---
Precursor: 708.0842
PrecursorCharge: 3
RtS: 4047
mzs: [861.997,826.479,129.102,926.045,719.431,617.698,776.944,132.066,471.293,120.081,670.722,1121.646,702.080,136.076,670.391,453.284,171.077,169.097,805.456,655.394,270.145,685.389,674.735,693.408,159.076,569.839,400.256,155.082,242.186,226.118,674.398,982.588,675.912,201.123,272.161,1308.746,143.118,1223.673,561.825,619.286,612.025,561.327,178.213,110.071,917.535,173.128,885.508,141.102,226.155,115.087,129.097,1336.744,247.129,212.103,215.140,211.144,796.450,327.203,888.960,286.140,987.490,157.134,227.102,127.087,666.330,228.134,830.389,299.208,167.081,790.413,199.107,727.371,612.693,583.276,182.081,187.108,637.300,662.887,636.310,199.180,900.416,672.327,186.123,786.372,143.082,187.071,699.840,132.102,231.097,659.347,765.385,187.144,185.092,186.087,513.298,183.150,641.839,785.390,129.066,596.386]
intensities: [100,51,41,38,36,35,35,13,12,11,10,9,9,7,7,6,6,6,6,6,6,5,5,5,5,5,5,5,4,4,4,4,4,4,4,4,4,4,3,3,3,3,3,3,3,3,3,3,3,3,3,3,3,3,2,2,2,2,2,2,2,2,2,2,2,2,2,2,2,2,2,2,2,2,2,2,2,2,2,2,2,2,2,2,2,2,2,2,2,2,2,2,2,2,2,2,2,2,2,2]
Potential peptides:
1. TGIKAVDSLVPIGRGQRELI: high, 99%
Chemical formula: C93H164N28O28; Calculated mass: 2121.2270 Da; Error: +1.8 ppm; Share of listed intensity explained: 63%; Bond coverage: 11 of 19; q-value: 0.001; From protein: ATP synthase F(1) complex subunit alpha, mitochondrial (ATP5F1A, P25705); Protein's organism: Homo sapiens; Measured neutral mass: 2121.231 Da; Stretches of unproven order: P11-L19
Annotated peaks: 132.102 [y1+], 569.839 [y10++], 675.912 [y12++], 719.431 [y13++], 776.944 [y14++], 826.479 [y15++], 861.997 [y16++], 926.045 [y17++], 617.698 [y17+++], 982.588 [y18++], 655.394 [y18+++], 674.398 [y19+++], 159.076 [b2+], 272.161 [b3+], 400.256 [b4+], 471.293 [b5+], 685.389 [b7+], 885.508 [b9+], 513.298 [y4-NH3+], 1121.646 [y10-NH3+], 561.327 [y10-NH3++], 917.535 [y17-NH3++], 453.284 [b5-H2O+], 702.080 [parent-H2O+++], 173.128 [int. SL-CO], 183.150 [int. PI-CO], 186.087 [int. GQ], 201.123 [int. SL], 211.144 [int. PI], 242.186 [int. IK], 286.140 [int. AVD], 299.208 [int. GIK], 561.825 [y10-NH3++ iso1], 674.735 [y19+++ iso1]

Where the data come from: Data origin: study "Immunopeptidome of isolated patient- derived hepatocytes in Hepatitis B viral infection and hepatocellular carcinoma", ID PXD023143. Taxonomy: Homo sapiens. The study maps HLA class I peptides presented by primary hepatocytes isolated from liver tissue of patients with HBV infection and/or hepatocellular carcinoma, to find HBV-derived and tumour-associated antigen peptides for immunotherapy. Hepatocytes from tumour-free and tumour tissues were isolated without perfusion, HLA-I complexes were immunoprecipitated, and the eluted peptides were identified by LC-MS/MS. The sample: extract: HLA-I bound peptides (immunoprecipitation). No enzymatic digestion preceded the measurement of these peptides. MS2 spectra: HCD, acquired on Orbitrap Fusion Lumos.